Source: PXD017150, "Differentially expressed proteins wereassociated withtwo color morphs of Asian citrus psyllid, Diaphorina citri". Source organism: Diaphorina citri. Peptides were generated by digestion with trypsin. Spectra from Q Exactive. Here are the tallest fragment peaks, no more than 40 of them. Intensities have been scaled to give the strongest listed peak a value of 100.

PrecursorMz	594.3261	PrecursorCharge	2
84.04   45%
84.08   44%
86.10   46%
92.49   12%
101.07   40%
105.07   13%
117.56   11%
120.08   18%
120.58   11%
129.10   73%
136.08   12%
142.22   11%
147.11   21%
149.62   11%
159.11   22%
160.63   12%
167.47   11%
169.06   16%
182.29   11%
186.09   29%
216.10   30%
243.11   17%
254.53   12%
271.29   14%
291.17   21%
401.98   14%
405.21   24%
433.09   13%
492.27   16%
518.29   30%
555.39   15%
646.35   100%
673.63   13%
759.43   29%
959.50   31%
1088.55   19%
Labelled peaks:
147.11 y1 +K
291.17 y3 +SG
405.21 y4 +N
518.29 y5 +L
646.35 y7 +GA
759.43 y8 +L
129.10 y1-H2O
492.27 y10-H2O²⁺
159.11 a2
84.04 immonium Q-NH3
84.08 immonium K-NH3
86.10 immonium L/I
101.07 immonium Q
Ranking:
#1 VSQNLGALNSGK [0.99]
Mods: none
Error: +5.9 ppm
Share of listed intensity explained: 59%
Protein's organism: Diaphorina citri
Precursor neutral mass: 1186.638 Da
Order not shown by the fragments: V1-N4, G6-A7, S10-G11